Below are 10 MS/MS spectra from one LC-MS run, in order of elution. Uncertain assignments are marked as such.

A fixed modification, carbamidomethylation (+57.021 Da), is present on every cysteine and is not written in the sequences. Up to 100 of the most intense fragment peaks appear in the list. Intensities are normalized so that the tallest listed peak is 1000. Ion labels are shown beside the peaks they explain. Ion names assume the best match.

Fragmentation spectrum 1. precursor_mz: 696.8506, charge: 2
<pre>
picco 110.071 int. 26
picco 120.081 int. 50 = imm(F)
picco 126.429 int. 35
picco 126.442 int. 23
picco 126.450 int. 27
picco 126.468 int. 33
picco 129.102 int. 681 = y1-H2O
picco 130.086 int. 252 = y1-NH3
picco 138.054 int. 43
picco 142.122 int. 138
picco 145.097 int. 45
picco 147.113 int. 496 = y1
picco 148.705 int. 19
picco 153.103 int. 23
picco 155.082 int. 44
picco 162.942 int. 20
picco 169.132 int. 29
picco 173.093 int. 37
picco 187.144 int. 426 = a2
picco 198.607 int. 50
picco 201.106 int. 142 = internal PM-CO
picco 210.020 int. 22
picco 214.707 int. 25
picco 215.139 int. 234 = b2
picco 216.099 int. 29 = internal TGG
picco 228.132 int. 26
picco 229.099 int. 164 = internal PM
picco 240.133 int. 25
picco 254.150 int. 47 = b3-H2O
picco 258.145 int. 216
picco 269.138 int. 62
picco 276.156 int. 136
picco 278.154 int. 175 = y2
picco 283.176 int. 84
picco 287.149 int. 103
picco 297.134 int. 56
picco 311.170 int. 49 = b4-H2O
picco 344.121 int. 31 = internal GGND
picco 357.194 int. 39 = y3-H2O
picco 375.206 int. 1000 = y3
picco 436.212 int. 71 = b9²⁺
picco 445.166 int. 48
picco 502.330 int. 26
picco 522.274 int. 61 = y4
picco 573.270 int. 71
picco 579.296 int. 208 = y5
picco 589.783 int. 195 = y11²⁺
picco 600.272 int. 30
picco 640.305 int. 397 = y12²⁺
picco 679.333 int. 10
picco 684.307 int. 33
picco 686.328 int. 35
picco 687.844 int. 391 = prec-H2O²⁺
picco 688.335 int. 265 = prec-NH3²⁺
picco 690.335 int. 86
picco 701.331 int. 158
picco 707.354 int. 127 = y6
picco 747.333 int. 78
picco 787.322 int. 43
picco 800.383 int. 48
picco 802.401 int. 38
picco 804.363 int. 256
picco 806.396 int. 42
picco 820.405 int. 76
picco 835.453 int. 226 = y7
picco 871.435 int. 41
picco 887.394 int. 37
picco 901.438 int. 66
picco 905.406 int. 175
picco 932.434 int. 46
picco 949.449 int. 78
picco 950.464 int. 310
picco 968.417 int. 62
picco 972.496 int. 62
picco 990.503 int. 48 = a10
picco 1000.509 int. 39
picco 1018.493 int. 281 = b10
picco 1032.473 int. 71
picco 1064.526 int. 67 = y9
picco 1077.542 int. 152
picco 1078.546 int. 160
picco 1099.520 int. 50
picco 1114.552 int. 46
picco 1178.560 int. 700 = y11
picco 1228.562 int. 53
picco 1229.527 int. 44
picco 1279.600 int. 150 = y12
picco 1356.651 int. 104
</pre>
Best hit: ITGGNDKQGFPMK
Confidence: 99%
Alternatives: -

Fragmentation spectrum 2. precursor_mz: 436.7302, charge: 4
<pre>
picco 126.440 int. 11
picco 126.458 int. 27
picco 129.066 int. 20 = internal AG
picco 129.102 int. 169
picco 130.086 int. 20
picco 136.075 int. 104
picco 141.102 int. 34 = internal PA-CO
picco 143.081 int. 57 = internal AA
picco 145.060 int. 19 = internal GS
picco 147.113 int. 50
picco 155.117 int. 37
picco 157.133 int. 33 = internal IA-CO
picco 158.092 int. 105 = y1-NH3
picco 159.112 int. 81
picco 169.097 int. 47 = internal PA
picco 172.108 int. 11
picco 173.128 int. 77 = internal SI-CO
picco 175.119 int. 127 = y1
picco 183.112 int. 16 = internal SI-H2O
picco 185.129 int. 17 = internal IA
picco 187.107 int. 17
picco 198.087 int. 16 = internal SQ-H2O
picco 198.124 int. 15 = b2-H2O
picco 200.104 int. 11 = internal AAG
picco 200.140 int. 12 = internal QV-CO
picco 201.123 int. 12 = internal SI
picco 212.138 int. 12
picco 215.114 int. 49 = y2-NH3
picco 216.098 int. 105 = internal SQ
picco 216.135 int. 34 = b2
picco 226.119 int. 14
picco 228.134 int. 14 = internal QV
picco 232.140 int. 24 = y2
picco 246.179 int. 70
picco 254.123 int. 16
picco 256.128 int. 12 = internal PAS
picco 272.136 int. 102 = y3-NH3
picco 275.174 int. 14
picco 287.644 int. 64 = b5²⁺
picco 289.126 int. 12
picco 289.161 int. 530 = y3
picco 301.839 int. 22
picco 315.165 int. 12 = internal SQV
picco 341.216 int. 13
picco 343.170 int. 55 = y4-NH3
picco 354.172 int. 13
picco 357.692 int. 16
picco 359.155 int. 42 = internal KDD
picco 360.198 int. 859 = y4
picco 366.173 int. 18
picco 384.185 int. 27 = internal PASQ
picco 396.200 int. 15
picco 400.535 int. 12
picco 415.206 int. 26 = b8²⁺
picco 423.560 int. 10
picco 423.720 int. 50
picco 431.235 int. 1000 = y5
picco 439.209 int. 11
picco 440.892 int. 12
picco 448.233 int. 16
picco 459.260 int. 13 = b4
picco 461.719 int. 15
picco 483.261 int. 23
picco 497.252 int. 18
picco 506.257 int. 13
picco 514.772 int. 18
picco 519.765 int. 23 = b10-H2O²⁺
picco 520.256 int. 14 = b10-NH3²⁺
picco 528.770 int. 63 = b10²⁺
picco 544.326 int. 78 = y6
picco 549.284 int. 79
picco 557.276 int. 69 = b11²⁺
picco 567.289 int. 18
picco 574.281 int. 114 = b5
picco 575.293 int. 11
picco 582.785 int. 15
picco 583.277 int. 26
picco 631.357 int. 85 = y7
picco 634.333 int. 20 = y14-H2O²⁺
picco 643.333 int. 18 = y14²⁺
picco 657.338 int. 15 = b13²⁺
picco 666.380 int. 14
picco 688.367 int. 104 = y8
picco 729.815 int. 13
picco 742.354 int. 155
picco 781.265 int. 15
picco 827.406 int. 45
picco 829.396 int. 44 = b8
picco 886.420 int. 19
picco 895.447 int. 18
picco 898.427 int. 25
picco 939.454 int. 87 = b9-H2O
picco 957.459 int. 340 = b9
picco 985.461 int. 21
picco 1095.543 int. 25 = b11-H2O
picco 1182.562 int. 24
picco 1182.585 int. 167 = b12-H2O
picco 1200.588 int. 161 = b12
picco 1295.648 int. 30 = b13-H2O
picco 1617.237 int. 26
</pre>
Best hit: SKKDDPASQVGSIAAGGR
Confidence: 98%
Alternatives: -

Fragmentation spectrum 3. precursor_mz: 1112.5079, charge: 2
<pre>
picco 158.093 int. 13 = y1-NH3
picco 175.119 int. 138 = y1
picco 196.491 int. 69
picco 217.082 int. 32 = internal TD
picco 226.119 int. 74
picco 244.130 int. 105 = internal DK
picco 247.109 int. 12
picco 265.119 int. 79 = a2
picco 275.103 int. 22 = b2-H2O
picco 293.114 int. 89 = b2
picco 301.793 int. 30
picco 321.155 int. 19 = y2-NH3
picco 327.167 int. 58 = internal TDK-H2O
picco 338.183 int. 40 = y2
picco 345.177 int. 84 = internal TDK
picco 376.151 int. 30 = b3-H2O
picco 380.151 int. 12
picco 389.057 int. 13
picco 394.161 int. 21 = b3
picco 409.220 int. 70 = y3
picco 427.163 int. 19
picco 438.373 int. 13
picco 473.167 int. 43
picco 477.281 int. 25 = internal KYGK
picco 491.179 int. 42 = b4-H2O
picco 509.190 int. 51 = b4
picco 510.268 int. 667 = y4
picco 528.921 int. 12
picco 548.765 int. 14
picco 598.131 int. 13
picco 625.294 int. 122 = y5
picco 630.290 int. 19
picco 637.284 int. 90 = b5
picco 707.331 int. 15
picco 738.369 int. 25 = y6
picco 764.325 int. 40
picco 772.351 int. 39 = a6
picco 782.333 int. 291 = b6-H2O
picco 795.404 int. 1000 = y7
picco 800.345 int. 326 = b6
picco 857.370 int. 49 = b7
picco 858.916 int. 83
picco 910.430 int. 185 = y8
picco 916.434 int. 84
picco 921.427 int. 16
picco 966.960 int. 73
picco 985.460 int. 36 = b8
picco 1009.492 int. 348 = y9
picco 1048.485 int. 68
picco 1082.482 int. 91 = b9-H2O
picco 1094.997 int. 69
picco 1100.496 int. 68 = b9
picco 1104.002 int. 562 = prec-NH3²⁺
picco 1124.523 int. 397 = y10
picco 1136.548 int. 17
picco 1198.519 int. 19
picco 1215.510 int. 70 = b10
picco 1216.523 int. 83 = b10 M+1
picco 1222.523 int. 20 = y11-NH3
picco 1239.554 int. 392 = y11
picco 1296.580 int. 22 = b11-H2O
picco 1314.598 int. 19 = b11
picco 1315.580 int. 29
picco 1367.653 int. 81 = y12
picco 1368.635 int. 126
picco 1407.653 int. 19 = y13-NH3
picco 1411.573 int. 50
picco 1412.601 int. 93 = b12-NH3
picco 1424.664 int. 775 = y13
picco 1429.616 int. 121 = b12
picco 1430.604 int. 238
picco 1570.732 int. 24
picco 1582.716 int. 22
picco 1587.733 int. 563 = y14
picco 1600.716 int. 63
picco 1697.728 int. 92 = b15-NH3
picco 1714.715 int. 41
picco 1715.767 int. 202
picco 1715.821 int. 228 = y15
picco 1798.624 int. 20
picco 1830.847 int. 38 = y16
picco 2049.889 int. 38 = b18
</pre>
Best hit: EYTDKYGKDDVDGIDTAYR
Confidence: 99%
Alternatives: -

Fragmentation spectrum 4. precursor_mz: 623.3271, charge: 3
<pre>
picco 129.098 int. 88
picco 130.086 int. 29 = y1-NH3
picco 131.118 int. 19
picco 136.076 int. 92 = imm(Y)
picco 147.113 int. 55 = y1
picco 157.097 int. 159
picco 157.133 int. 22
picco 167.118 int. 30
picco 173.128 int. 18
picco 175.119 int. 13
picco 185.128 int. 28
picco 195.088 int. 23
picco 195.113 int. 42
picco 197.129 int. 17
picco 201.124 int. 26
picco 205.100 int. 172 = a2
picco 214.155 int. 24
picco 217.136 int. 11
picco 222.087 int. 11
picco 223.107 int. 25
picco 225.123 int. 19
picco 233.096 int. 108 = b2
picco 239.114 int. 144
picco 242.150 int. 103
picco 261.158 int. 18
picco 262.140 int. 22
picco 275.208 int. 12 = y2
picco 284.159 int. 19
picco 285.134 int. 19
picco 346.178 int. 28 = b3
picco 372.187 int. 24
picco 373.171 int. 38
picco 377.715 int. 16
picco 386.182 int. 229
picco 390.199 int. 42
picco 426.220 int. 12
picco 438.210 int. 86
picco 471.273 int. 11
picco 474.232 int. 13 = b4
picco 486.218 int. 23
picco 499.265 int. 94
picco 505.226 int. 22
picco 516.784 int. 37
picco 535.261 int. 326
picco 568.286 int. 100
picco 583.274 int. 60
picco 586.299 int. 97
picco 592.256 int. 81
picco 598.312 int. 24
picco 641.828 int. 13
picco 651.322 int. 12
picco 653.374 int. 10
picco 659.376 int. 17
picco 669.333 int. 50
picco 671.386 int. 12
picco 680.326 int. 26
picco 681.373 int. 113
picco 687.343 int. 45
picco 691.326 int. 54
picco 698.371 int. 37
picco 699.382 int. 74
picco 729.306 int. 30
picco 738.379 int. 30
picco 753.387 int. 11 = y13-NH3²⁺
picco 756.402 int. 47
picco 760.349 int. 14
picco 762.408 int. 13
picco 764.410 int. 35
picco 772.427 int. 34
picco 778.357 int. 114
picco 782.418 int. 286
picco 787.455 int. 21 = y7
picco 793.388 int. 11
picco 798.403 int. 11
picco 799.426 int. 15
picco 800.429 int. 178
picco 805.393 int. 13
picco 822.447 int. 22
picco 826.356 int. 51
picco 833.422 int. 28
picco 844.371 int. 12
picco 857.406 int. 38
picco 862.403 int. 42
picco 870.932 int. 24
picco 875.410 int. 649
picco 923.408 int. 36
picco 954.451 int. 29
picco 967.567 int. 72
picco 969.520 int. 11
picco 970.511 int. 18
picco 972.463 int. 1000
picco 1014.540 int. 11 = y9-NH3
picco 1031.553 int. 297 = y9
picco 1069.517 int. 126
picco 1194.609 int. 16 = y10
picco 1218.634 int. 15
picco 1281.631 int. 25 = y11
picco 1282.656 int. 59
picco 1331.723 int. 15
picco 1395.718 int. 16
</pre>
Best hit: TMLQISYPM(ox)ENGIVKK
Confidence: 90%
Alternatives: -
Apparently also in the isolation window: THFISLTPPPSVSDQDK (3+), giving b2 239.114, y2 262.140, b3 386.182, y3 390.199, b4 499.265, y4 505.226, b5 586.299, y5 592.256, y6 691.326, b6 699.382, y7 778.357, b7 800.429, y8 875.410, y9 972.463, y10 1069.517

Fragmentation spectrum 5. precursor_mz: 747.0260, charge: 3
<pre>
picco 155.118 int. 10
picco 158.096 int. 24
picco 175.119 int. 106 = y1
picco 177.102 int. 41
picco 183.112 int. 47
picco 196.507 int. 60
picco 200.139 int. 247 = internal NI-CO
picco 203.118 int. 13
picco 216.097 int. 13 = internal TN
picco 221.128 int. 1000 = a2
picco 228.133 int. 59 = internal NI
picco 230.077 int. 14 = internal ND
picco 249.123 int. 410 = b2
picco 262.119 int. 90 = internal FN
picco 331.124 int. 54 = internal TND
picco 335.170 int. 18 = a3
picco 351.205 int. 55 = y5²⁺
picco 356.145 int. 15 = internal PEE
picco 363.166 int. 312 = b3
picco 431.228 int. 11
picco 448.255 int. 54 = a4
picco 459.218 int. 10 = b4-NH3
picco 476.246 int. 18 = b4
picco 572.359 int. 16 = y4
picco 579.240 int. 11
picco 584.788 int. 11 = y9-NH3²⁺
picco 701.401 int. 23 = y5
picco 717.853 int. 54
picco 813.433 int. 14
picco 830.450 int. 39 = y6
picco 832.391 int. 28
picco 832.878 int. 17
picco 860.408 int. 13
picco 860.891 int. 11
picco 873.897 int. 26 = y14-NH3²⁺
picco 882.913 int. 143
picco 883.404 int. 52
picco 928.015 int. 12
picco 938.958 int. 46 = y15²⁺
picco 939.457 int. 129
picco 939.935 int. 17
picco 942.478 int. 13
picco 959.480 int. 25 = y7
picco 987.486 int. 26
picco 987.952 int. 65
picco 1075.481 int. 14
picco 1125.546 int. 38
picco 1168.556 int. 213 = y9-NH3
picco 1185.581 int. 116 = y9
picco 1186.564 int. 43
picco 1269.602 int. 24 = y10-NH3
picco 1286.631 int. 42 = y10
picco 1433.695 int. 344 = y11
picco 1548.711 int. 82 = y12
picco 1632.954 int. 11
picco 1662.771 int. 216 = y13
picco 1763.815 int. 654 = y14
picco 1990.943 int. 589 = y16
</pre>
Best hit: TFNITNDFTPEEEEQIRR
Confidence: 99%
Alternatives: -

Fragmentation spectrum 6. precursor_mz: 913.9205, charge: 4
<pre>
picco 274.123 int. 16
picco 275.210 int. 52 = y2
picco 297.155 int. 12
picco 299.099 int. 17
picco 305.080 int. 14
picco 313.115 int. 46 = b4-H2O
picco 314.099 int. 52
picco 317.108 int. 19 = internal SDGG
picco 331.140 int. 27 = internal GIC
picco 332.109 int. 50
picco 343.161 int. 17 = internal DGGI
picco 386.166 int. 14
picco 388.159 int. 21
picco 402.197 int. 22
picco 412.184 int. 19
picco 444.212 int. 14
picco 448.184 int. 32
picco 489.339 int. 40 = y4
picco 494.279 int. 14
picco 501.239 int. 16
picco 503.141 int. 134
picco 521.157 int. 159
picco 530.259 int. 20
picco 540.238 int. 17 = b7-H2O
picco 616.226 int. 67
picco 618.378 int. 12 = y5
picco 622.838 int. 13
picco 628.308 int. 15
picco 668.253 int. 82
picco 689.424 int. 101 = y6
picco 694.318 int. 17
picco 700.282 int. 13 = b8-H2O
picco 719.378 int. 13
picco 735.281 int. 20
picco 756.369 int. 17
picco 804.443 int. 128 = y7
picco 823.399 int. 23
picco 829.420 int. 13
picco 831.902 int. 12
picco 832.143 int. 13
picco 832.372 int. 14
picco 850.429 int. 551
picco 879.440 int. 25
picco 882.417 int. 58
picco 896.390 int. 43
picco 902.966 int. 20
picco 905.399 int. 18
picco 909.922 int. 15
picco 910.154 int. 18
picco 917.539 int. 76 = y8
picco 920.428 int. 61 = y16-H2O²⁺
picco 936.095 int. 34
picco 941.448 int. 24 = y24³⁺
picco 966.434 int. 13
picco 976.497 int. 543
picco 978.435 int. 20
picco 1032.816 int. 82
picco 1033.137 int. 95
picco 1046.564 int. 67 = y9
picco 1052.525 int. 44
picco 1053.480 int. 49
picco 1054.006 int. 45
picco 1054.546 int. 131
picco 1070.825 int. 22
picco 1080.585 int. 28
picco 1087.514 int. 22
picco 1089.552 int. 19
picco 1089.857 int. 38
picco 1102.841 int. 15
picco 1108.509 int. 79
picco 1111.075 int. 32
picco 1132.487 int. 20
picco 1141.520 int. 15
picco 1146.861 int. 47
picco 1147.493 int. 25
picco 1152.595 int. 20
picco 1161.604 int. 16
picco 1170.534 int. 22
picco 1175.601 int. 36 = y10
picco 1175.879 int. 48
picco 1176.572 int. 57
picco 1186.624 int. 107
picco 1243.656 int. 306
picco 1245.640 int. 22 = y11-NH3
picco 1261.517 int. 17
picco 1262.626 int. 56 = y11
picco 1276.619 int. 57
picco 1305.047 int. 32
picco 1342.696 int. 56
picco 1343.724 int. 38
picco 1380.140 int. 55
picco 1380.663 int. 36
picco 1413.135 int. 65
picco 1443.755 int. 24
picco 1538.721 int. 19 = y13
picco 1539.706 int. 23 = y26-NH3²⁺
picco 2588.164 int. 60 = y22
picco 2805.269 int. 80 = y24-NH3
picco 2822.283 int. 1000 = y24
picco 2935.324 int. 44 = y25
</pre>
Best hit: GASDGGICIPHSENRFPGFDM(ox)ESEELDAETLKK
Confidence: 90%
Alternatives: -

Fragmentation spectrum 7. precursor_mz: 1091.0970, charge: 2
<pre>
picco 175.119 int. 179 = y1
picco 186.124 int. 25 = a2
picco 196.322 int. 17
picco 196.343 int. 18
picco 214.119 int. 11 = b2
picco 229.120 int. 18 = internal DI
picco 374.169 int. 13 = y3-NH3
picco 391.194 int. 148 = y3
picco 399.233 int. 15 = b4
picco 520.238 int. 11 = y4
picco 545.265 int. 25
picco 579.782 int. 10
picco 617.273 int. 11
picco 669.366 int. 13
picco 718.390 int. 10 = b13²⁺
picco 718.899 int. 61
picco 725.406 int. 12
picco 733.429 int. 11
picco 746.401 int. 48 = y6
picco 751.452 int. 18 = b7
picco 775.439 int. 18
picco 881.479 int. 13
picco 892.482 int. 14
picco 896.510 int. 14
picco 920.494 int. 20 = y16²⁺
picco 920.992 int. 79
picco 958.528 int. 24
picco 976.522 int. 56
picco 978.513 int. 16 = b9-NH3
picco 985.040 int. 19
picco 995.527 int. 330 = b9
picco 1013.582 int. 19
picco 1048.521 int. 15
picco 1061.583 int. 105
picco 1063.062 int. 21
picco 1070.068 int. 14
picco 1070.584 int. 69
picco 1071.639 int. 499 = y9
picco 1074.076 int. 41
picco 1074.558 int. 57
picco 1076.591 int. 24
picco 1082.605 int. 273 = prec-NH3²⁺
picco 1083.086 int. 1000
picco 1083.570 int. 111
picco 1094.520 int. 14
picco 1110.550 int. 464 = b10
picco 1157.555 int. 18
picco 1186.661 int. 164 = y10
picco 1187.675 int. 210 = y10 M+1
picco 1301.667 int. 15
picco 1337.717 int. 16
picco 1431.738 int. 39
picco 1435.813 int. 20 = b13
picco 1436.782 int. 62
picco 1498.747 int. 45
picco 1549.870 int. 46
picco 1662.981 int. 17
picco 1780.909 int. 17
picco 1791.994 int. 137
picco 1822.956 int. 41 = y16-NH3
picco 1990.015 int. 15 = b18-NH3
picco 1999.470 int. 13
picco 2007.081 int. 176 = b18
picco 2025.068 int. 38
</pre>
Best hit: NVKGPVREDDILVLLESER
Confidence: 99%
Alternatives: -

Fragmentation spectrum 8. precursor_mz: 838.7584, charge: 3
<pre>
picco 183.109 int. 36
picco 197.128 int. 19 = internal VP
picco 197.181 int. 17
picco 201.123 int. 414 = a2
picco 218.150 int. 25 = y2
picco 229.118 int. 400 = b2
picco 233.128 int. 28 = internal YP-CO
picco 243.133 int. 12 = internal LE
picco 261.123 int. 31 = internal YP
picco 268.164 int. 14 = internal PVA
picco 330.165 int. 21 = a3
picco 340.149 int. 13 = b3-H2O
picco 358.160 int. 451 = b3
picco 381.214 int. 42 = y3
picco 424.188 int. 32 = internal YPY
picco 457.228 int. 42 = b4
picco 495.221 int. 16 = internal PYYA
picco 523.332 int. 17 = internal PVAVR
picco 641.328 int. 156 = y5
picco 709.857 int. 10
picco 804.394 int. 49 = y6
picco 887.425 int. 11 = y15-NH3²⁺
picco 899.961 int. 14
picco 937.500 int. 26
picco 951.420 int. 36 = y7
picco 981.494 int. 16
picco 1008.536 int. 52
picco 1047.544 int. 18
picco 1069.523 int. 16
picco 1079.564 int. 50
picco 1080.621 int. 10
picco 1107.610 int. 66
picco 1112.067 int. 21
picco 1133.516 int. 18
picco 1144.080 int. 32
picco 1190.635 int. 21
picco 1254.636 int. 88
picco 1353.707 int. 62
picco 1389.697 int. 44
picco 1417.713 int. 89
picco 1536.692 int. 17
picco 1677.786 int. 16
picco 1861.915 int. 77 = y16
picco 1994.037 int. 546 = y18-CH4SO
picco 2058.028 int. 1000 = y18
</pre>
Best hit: DLEVPVAVRPTSEAVM(ox)YPYYAK
Confidence: 90%
Alternatives: -

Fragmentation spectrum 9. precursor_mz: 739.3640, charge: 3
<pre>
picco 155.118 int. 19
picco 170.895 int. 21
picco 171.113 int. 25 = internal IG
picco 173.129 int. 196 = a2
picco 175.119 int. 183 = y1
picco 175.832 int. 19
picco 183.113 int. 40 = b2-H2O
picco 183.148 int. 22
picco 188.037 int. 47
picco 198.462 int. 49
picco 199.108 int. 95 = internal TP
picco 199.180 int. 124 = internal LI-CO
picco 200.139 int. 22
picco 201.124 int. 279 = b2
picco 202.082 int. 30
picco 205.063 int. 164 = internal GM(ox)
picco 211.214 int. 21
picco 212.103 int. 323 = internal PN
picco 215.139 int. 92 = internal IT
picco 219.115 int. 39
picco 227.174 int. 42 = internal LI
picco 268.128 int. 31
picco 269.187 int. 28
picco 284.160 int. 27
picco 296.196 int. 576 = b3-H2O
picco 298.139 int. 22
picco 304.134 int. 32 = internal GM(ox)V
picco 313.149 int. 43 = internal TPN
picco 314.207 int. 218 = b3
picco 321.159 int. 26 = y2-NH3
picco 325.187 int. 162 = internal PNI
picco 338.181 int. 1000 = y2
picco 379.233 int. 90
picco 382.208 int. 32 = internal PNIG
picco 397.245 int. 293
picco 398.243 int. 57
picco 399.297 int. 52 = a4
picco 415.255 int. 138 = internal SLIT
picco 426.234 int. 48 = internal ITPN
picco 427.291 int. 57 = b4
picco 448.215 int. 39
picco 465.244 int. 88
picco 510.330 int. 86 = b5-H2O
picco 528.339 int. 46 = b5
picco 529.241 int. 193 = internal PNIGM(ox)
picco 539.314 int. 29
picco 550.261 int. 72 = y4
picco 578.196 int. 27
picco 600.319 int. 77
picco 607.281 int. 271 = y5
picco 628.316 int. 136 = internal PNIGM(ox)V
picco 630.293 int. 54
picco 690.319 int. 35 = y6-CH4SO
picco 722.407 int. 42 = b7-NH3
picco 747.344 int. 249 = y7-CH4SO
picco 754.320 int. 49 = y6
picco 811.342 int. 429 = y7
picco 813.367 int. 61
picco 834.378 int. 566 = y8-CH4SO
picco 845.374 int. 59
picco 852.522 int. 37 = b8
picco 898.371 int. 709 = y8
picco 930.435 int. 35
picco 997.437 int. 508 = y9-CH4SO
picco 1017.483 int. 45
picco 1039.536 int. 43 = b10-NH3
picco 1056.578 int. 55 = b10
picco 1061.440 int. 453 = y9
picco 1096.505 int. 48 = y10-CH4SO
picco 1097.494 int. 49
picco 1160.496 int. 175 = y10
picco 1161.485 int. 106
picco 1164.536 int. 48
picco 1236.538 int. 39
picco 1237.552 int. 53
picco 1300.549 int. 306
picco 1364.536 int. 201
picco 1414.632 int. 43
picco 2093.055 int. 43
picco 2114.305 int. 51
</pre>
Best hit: ISLITPNIGM(ox)VYSGM(ox)GPDYR
Confidence: 99%
Alternatives: -

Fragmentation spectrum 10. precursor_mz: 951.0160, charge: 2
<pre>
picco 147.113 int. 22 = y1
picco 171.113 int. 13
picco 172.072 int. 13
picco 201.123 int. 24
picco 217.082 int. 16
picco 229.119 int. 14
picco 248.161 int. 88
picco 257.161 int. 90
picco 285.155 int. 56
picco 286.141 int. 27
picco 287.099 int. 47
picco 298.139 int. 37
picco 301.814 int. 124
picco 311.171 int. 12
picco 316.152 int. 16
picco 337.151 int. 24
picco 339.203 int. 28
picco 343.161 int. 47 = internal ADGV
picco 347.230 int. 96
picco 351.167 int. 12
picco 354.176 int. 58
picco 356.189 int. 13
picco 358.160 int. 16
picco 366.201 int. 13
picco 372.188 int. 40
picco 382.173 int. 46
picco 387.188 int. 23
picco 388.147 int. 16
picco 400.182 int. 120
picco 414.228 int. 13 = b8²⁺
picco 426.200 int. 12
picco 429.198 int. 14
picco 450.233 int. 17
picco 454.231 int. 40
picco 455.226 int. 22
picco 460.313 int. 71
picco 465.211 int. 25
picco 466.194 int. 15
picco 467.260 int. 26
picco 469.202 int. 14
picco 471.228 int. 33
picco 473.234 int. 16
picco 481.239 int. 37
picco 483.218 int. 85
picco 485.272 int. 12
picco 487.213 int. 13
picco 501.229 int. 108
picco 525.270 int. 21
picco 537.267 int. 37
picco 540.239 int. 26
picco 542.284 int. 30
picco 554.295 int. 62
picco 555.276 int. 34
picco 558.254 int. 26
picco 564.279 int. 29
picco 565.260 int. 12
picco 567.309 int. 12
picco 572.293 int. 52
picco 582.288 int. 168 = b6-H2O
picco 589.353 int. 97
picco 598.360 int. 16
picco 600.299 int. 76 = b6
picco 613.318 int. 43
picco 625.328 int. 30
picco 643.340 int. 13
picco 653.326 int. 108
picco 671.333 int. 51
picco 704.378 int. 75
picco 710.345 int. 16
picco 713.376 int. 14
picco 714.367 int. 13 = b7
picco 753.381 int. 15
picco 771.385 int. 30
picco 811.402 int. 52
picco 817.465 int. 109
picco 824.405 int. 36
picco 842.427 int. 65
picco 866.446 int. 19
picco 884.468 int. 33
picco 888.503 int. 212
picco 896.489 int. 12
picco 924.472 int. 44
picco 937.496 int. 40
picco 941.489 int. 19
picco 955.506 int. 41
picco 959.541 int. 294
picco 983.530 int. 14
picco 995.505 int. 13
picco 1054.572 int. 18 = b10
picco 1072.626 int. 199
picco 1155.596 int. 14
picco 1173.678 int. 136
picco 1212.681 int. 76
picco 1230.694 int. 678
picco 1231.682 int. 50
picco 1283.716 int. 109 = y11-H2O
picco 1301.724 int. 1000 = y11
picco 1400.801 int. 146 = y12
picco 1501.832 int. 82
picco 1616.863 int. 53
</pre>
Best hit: TRADGVNILNVGKTWEK
Confidence: 80%
Alternatives: something else, 20%

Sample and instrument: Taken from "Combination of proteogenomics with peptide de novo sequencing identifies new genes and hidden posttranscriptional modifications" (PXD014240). Source organism: Sordaria macrospora. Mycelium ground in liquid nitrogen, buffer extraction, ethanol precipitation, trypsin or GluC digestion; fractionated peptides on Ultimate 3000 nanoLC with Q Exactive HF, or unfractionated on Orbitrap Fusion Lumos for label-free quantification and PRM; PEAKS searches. Recorded for this sample: strain: R19027 (wild type); genotype: wild type; genome: PRJNA391581; material: mycelium; time: 7 days; medium: BMM liquid medium; method: trypsin digestion, pH 8. Protein digestion was performed with trypsin.